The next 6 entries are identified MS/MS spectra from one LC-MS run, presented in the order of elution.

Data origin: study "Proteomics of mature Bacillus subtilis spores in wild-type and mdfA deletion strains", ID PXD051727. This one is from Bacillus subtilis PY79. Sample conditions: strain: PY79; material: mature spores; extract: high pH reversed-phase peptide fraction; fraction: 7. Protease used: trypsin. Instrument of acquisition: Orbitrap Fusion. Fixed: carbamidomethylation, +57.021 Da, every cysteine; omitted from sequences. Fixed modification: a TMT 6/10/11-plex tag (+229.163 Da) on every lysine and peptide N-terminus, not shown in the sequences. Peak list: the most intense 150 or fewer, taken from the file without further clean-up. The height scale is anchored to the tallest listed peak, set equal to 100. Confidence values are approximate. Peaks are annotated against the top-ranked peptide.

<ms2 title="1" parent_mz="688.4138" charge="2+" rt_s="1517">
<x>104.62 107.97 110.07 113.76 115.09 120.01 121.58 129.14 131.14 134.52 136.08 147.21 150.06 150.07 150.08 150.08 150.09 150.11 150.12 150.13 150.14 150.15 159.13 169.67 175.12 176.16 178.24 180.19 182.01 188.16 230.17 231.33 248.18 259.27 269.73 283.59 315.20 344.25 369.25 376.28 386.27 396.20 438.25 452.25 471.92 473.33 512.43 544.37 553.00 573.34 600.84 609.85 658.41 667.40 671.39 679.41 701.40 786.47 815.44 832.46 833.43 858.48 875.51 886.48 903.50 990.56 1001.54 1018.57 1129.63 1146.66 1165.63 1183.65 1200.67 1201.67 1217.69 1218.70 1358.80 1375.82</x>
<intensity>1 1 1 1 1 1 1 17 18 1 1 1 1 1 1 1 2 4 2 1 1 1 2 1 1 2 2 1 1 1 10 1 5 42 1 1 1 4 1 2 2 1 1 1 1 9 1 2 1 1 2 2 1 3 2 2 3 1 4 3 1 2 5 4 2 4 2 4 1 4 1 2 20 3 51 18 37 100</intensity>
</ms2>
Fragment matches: 376.28 y1 +K, 473.33 y2 +P, 544.37 y3 +A, 658.41 y4 +N, 786.47 y5 +Q, 990.56 y7 +GF, 386.27 b1 +R, 832.46 b5, 903.50 b6 +A, 452.25 b6(2+), 573.34 b3-17, 701.40 b4-17, 815.44 b5-17, 886.48 b6-17, 875.51 a6, 679.41 parent-18(2+), 1375.82 parent, 230.17 whole tag, 129.14 reporter, 131.14 reporter
Ranking:
1) RGFQNAPK: 0.90
Modifications: only the fixed ones
Neutral mass: 1374.813 Da
Stretches of unproven order: G2-F3

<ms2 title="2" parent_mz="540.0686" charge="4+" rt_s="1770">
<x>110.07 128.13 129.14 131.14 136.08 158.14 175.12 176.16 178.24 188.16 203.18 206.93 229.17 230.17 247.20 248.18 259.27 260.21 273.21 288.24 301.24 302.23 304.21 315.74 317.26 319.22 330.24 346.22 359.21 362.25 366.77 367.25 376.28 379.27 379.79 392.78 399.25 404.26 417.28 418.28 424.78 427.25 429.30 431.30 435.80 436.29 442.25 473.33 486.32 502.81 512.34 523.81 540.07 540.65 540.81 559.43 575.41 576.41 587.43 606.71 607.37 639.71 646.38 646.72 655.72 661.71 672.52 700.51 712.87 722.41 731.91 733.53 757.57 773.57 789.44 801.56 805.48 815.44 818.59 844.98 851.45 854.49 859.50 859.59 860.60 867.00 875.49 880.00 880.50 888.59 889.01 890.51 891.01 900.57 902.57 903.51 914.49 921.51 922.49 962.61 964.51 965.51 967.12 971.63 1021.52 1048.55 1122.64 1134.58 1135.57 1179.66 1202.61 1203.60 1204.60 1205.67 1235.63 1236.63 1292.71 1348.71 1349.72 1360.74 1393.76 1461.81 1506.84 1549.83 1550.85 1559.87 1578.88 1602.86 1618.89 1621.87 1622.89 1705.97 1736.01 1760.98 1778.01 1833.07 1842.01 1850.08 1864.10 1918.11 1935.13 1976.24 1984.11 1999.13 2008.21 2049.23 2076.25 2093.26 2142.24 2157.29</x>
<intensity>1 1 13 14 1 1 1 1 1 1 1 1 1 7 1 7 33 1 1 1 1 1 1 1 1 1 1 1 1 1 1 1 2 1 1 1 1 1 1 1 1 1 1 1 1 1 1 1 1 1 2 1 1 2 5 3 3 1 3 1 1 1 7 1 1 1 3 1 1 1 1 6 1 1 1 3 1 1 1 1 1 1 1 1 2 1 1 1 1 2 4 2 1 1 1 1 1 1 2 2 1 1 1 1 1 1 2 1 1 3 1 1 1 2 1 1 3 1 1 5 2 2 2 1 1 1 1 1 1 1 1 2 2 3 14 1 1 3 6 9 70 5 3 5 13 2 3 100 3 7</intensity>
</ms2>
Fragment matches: 376.28 y1 +K, 733.53 y2 +K, 424.78 y3(2+) +D, 962.61 y4 +N, 1122.64 y5 +C, 587.43 b1 +K, 700.51 b2 +L, 801.56 b3 +T, 888.59 b4 +S, 712.87 b8(2+), 1205.67 y6-64, 1292.71 y7-64, 1393.76 y8-64, 1506.84 y9-64, 435.80 b4-18(2+), 436.29 b4-17(2+), 971.63 b5-64, 1360.74 b8-64, 559.43 a1, 672.52 a2, 773.57 a3, 860.60 a4, 540.07 parent(4+), 230.17 whole tag, 128.13 reporter, 129.14 reporter, 131.14 reporter
Ranking:
1) KLTSM(ox)CNDKK: 0.90
Modifications: oxidation on M5
Neutral mass: 2156.245 Da
Stretches of unproven order: none

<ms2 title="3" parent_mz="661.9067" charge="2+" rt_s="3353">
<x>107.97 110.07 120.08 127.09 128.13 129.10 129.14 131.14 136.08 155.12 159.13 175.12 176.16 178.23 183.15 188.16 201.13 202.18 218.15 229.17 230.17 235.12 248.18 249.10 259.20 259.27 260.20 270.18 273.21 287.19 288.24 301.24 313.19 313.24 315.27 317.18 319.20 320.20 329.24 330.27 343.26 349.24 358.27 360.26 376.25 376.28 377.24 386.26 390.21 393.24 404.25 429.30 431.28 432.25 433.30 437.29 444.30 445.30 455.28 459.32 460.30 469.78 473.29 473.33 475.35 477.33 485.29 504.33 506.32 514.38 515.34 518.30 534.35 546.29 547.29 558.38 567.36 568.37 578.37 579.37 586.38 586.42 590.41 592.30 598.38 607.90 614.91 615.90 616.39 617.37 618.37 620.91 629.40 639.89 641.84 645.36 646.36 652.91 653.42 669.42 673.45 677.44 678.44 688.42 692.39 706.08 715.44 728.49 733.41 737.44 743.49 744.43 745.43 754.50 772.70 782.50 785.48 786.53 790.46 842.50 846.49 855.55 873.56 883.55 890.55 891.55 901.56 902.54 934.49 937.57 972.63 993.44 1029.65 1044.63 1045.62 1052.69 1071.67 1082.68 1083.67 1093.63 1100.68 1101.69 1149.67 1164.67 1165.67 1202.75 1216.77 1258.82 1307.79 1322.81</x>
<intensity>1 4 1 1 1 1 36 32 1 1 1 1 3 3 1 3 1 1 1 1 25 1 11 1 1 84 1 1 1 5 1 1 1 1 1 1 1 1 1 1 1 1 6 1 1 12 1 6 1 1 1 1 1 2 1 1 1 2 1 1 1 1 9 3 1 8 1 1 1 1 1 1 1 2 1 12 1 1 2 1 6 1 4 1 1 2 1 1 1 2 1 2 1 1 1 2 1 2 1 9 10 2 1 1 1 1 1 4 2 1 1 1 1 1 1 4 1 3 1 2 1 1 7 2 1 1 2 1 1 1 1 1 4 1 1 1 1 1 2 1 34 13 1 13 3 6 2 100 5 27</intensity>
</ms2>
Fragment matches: 376.28 y1 +K, 477.33 y2 +T, 590.41 y3 +I, 737.44 y4 +M(ox), 937.57 y6 +SI, 287.19 b1 +G, 386.26 b2 +V, 473.29 b3 +S, 586.38 b4 +I, 733.41 b5 +M(ox), 459.32 y2-18, 460.30 y2-17, 673.45 y4-64, 786.53 y5-64, 873.56 y6-64, 972.63 y7-64, 455.28 b3-18, 568.37 b4-18, 669.42 b5-64, 782.50 b6-64, 883.55 b7-64, 259.20 a1, 358.27 a2, 445.30 a3, 558.38 a4, 652.91 parent-18(2+), 230.17 whole tag, 128.13 reporter, 129.14 reporter, 131.14 reporter
Ranking:
1) GVSIM(ox)ITK: 0.90
Modifications: oxidation on M5
Neutral mass: 1321.799 Da
Stretches of unproven order: none

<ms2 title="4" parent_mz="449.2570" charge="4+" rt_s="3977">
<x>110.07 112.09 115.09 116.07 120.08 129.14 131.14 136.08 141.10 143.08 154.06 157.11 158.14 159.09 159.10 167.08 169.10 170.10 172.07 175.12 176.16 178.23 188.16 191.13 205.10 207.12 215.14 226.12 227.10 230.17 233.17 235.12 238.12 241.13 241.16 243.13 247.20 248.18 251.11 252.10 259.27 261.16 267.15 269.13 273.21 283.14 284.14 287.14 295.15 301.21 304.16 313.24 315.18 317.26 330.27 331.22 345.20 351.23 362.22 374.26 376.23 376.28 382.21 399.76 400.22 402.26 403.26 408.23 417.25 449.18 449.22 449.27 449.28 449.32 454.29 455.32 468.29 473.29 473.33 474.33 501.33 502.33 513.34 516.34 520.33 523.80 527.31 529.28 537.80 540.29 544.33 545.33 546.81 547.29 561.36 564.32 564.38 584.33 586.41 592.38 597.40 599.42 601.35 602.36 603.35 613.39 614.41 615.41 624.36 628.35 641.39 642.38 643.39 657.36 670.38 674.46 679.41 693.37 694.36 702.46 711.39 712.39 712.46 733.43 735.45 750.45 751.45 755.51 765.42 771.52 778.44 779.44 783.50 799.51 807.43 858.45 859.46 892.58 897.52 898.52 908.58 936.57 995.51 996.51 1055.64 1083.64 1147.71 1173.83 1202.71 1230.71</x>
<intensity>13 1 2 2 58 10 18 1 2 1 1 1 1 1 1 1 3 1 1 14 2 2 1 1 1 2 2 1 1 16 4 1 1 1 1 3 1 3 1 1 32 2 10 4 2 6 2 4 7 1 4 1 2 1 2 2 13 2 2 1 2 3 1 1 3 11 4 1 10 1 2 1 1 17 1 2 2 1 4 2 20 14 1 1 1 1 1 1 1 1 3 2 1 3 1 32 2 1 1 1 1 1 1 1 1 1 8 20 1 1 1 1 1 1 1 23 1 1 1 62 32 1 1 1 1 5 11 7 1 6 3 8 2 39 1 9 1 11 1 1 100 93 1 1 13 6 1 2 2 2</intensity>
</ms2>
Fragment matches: 175.12 y1 +R, 304.16 y2 +E, 417.25 y3 +L, 564.32 y4 +F, 711.39 y5 +F, 858.45 y6 +F, 995.51 y7 +H, 345.20 b1 +D, 702.46 b2 +K, 799.51 b3 +P, 936.57 b4 +H, 1083.64 b5 +F, 1230.71 b6 +F, 157.11 y1-18, 287.14 y2-17, 400.22 y3-17, 547.29 y4-17, 693.37 y5-18, 694.36 y5-17, 674.46 a2, 771.52 a3, 908.58 a4, 1055.64 a5, 1202.71 a6, 897.52 parent(2+), 207.12 int. PH-28, 215.14 int. LE-28, 233.17 int. FL-28, 235.12 int. PH, 243.13 int. LE, 261.16 int. FL, 267.15 int. FF-28, 295.15 int. FF, 408.23 int. FFL, 455.32 int. KP, 592.38 int. KPH, 110.07 immonium H, 112.09 immonium R-17, 120.08 immonium F, 230.17 whole tag, 129.14 reporter, 131.14 reporter, 712.39 y5 isotope, 859.46 y6 isotope, 996.51 y7 isotope
Ranking:
1) DKPHFFFLER: 0.99
Modifications: only the fixed ones
Neutral mass: 1792.999 Da
Stretches of unproven order: none

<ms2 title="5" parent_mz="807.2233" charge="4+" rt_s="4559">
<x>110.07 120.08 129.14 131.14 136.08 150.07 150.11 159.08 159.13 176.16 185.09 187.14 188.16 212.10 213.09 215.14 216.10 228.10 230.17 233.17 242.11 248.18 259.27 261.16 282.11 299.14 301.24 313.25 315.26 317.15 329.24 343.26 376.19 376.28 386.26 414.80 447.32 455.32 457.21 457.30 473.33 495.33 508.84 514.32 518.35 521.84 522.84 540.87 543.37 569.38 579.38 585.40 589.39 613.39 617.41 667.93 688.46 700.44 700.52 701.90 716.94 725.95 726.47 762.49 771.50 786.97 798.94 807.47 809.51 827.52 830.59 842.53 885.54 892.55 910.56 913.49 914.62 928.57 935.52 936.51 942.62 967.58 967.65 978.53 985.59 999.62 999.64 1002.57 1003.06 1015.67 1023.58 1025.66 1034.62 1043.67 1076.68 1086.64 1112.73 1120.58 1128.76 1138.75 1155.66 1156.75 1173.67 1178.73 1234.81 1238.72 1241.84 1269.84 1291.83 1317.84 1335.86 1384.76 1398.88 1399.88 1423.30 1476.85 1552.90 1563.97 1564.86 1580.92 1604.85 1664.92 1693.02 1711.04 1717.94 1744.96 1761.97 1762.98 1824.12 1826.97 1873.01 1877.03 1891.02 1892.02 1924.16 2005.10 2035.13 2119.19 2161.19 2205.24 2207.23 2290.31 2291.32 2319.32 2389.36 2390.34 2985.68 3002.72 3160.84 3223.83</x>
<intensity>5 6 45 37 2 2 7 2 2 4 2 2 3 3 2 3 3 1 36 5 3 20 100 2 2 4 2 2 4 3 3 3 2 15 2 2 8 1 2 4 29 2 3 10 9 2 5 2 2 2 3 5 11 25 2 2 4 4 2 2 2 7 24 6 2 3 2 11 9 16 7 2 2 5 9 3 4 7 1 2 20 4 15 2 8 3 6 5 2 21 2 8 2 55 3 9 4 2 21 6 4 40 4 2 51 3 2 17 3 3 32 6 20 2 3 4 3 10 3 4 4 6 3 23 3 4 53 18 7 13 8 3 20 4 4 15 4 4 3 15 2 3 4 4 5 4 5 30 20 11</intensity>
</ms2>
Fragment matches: 376.28 y1 +K, 473.33 y2 +P, 830.59 y3 +K, 967.65 y4 +H, 540.87 y5(2+) +I, 569.38 y6(2+) +G, 1234.81 y7 +P, 1335.86 y8 +T, 725.95 y9(2+) +D, 1563.97 y10 +I, 1711.04 y11 +F, 1824.12 y12 +I, 329.24 b1 +V, 457.30 b2 +Q, 514.32 b3 +G, 613.39 b4 +V, 726.47 b5 +L, 827.52 b6 +T, 928.57 b7 +T, 985.59 b8 +G, 1086.64 b9 +T, 1173.67 b10 +S, 455.32 y2-18, 1317.84 y8-18, 716.94 y9-18(2+), 1693.02 y11-18, 809.51 b6-18, 910.56 b7-18, 967.58 b8-18, 1155.66 b10-18, 1384.76 b12-18, 301.24 a1, 585.40 a4, 299.14 int. TSQ-18, 317.15 int. TSQ, 376.19 int. FID, 762.49 int. PGIHK, 110.07 immonium H, 120.08 immonium F, 230.17 whole tag, 129.14 reporter, 131.14 reporter
Ranking:
1) VQGVLTTGTSQTIFIDTPGIHKPK: 0.99
Modifications: only the fixed ones
Neutral mass: 3224.864 Da
Stretches of unproven order: Q11-T12

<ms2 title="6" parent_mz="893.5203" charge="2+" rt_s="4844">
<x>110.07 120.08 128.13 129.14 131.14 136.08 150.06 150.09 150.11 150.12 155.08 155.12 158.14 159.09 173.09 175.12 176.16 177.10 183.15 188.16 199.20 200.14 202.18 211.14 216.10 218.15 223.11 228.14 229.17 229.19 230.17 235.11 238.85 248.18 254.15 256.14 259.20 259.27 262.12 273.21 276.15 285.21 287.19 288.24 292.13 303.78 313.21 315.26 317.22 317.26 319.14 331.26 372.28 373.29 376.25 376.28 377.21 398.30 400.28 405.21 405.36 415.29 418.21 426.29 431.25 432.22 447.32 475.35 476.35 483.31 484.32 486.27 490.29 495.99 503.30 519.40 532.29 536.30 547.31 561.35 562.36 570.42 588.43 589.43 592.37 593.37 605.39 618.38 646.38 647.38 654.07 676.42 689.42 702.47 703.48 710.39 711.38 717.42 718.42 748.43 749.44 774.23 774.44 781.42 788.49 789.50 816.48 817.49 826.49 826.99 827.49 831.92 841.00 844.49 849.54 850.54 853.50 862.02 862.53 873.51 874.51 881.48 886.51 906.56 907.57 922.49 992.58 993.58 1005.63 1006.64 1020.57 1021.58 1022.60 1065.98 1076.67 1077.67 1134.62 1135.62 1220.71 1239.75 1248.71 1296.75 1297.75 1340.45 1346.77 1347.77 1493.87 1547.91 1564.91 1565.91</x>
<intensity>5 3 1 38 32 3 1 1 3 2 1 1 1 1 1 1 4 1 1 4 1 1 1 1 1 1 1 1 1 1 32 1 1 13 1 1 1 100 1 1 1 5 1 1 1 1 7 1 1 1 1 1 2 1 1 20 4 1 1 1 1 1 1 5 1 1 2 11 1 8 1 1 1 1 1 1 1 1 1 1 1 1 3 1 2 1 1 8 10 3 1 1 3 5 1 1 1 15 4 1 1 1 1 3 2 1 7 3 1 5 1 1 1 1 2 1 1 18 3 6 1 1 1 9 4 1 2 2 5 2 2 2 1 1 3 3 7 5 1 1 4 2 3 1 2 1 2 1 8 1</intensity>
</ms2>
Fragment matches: 376.28 y1 +K, 475.35 y2 +V, 588.43 y3 +I, 702.47 y4 +N, 849.54 y5 +F, 906.56 y6 +G, 1005.63 y7 +V, 1076.67 y8 +A, 1239.75 y9 +Y, 1296.75 y10 +G, 377.21 b1 +M(ox), 490.29 b2 +L, 547.31 b3 +G, 710.39 b4 +Y, 781.42 b5 +A, 570.42 y3-18, 426.29 b2-64, 483.31 b3-64, 646.38 b4-64, 717.42 b5-64, 816.48 b6-64, 873.51 b7-64, 1020.57 b8-64, 1134.62 b9-64, 1346.77 b11-64, 120.08 immonium F, 136.08 immonium Y, 230.17 whole tag, 128.13 reporter, 129.14 reporter, 131.14 reporter, 476.35 y2 isotope, 484.32 b3-64 isotope, 589.43 y3 isotope, 647.38 b4-64 isotope, 703.48 y4 isotope, 718.42 b5-64 isotope, 817.49 b6-64 isotope, 850.54 y5 isotope, 874.51 b7-64 isotope, 907.57 y6 isotope, 1006.64 y7 isotope, 1021.58 b8-64 isotope, 1077.67 y8 isotope, 1135.62 b9-64 isotope, 1297.75 y10 isotope, 1347.77 b11-64 isotope
Ranking:
1) M(ox)LGYAVGFNIVK: 0.99
Modifications: oxidation on M1
Neutral mass: 1785.026 Da
Stretches of unproven order: none